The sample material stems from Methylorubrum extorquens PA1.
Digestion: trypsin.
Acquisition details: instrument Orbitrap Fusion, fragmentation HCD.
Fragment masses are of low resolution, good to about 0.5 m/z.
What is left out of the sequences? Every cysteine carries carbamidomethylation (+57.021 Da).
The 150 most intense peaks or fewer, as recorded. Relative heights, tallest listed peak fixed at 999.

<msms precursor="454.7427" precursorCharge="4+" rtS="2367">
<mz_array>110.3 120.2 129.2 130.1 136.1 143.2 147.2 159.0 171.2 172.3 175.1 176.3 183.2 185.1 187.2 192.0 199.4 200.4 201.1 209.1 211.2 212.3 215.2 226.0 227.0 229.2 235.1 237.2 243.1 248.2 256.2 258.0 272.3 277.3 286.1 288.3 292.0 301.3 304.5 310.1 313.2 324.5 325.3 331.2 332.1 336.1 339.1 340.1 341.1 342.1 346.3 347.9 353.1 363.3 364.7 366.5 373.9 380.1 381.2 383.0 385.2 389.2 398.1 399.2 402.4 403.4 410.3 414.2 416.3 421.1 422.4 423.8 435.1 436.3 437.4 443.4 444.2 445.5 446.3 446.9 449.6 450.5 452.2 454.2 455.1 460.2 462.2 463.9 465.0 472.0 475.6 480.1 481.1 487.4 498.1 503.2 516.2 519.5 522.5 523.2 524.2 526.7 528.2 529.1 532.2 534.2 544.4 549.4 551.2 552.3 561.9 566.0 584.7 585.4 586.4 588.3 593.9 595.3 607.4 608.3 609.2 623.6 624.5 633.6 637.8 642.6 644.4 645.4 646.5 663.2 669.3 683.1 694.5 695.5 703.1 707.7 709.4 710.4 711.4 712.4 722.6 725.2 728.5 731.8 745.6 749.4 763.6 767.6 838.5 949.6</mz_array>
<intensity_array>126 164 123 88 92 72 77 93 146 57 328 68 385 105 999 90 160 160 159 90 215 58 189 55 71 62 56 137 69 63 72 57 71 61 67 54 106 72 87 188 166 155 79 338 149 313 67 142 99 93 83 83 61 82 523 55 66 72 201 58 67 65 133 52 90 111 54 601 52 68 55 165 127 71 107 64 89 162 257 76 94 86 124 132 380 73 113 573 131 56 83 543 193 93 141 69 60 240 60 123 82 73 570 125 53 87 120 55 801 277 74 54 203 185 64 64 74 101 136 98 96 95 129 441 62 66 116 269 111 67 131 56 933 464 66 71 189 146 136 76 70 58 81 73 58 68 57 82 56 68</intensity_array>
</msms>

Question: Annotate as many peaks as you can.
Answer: 175.1 is y1 | 331.2 is y2 | 446.3 is y3 | 336.1 is y6++ | 364.7 is y7++ | 414.2 is y8++ | 463.9 is y9++ | 528.2 is y10++ | 633.6 is y12++ | 310.1 is b3 | 381.2 is b4 | 480.1 is b5 | 551.2 is b6 | 313.2 is y2-H2O | 462.2 is b5-H2O | 481.1 is b5 M+1 | 552.3 is b6 M+1

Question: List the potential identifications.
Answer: HGDAVAPLEVVGPAGDRR [almost certain]

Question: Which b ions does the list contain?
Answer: b3, b4, b5 and b6.